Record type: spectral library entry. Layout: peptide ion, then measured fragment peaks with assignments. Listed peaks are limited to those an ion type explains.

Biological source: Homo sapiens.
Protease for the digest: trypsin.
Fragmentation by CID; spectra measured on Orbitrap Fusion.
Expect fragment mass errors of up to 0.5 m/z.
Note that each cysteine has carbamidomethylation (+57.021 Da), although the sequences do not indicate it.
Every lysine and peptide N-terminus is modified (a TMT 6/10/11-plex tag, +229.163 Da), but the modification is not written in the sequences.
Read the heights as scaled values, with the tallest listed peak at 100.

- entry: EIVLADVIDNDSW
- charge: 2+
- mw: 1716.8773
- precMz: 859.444
Peak m/z	I(rel)	ion
359.13	18	b1
521.24	58	y4
571.38	18	b3
636.37	29	y5
749.29	100	y6
750.32	22	y6 isotope
755.48	19	b5
870.50	27	b6
1082.79	25	b8
1083.89	19	b8 isotope
1426.88	25	b11
Probability: 99%